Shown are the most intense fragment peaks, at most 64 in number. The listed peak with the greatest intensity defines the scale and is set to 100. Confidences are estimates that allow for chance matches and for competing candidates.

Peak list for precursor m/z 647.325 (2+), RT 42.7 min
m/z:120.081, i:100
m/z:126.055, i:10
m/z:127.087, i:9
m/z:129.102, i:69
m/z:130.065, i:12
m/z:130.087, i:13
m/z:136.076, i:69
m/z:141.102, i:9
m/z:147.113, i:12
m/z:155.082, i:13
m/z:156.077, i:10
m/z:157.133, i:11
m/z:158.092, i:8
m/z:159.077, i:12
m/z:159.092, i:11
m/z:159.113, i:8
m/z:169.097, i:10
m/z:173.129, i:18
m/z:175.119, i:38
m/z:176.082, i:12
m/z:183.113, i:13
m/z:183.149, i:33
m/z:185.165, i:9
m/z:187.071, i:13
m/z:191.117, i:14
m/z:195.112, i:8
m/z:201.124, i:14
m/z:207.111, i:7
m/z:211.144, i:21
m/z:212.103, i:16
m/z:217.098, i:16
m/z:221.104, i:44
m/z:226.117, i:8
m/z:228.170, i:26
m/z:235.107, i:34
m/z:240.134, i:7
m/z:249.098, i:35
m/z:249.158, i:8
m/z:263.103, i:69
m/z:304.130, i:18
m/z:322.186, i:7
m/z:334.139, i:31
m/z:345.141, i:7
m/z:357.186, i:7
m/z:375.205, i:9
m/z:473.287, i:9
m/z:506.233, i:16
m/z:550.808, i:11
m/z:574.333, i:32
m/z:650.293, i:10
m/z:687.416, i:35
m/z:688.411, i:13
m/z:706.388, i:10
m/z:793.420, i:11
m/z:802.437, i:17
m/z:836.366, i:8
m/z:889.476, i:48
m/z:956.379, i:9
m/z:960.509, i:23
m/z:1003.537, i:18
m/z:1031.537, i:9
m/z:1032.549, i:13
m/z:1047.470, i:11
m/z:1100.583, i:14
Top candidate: FDAASDITVQAR (prob. 0.99)
Molecular formula: C55H88N16O20 | Cleavages seen: 8 of 11 | Measured neutral mass: 1292.635 Da
Fragment ions: imm. F (120.081); b2 (263.103); y8 (889.476); y1 (175.119); y6 (687.416); a2 (235.107); y5 (574.333); b3 (334.139); y9 (960.509); y7 (802.437); y4 (473.287); y10 (1031.537); y1-NH3 (158.092); internal-DAAS (345.141); y3-NH3 (357.186)

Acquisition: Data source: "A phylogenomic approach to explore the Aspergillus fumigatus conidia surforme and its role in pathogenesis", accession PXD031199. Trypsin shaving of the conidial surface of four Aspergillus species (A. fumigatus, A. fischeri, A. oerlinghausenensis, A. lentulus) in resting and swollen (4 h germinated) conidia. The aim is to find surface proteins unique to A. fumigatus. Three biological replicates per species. Recorded for this sample: material: conidial surface peptides (trypsin shaving); medium: potato dextrose agar. Proteins were cut into peptides with trypsin. The instrument used was Q Exactive HF.